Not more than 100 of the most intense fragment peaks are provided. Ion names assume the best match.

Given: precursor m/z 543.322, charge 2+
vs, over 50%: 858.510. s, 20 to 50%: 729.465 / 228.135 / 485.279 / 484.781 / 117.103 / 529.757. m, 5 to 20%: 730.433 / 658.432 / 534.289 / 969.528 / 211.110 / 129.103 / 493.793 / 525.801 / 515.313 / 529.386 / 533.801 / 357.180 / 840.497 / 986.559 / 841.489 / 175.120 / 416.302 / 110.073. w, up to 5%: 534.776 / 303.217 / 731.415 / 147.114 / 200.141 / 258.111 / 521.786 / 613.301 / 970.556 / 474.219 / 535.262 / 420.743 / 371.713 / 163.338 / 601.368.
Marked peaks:
147.114 y1 +K
303.217 y2 +R
416.302 y3 +I
529.386 y4 +I
658.432 y5 +E
729.465 y6 +A
858.510 y7 +E
986.559 y8 +Q
493.793 y8^2
228.135 b2 +VQ
357.180 b3 +E
129.103 y1-18
840.497 y7-18
841.489 y7-17
484.781 y8-18^2
485.279 y8-17^2
211.110 b2-17
200.141 a2
258.111 int(QE)
Assignment: VQEAEIIRK - 99%
Modifications: none | Explained intensity: 68% | Backbone bonds with an ion: 8 of 8 | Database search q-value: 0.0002 | Protein: Flotillin, C-terminal domain protein (DEACI_0823, A0A8S0WWC2) | Species: Acididesulfobacillus acetoxydans | Measured neutral mass: 1084.629 Da

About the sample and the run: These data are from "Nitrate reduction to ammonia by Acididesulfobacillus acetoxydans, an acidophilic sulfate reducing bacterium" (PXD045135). Sampled organism(s): Acididesulfobacillus acetoxydans. Recorded for this sample: strain: DSM 29876; material: cells; medium: anoxic basal medium with glycerol and yeast extract; time: mid-exponential phase; treatment: sulfate as electron acceptor (20 mM sulfate). Digestion of the proteins employed trypsin. The instrument was Orbitrap Exploris 480, and the fragmentation method was HCD.